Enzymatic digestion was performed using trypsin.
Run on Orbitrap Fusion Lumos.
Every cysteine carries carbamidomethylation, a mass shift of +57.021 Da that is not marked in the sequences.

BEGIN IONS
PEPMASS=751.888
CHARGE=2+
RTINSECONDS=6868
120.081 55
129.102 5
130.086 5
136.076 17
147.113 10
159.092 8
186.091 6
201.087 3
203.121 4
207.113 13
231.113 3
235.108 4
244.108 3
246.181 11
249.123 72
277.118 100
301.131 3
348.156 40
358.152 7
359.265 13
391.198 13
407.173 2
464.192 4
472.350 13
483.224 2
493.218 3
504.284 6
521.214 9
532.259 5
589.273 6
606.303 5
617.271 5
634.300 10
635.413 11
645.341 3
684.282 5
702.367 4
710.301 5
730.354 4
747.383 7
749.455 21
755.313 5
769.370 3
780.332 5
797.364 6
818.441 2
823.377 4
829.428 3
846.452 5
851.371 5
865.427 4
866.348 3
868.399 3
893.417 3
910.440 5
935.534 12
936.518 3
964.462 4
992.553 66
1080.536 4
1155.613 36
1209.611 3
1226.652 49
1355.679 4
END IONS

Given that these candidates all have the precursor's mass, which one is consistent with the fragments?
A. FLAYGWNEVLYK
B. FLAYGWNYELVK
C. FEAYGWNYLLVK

Option C: FEAYGWNYLLVK.

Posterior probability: 99%
Fragment assignments: 147.113 -> y1, 246.181 -> y2, 359.265 -> y3, 472.350 -> y4, 635.413 -> y5, 749.455 -> y6, 935.534 -> y7, 992.553 -> y8, 1155.613 -> y9, 1226.652 -> y10, 277.118 -> b2, 348.156 -> b3, 129.102 -> y1-H2O, 130.086 -> y1-NH3, 249.123 -> a2, 201.087 -> int(EA), 207.113 -> int(AY-CO), 235.108 -> int(AY), 244.108 -> int(GW), 301.131 -> int(WN), 358.152 -> int(GWN), 391.198 -> int(NYL), 407.173 -> int(YGW), 464.192 -> int(WNY), 504.284 -> int(NYLL), 521.214 -> int(YGWN), 120.081 -> F immonium, 136.076 -> Y immonium, 159.092 -> W immonium